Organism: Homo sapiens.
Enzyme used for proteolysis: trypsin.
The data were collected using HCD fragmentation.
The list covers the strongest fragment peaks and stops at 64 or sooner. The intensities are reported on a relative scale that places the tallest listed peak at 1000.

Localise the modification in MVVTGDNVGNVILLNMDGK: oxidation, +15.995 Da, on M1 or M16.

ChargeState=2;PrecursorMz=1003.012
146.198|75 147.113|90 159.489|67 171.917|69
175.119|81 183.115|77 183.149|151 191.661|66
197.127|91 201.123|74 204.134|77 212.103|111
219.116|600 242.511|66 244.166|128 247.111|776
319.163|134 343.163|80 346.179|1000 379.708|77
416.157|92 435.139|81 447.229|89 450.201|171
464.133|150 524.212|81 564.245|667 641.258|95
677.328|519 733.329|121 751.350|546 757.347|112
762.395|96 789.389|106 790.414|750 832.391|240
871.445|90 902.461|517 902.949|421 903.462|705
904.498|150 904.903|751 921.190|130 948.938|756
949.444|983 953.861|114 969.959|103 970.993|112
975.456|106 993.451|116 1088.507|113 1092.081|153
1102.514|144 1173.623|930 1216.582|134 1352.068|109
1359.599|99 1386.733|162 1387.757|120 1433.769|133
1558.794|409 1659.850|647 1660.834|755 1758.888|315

Placement on M1 fits b_2 at 247.111, b_3 at 346.179 and y_11 at 1173.623; placement on M16 does not. Result: site M1, M(ox)VVTGDNVGNVILLNMDGK.

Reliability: very high, 99%
Peak assignments:
147.113 → y_1
183.115 → b_2-64
201.123 → internal VT
204.134 → y_2
219.116 → a_2
247.111 → b_2
319.163 → y_3
346.179 → b_3
447.229 → b_4
450.201 → y_4
564.245 → y_5
677.328 → y_6
733.329 → b_7
790.414 → y_7
832.391 → b_8
871.445 → y_17-17^2
1102.514 → b_11
1173.623 → y_11
1386.733 → y_13
1558.794 → y_15
1659.850 → y_16
1758.888 → y_17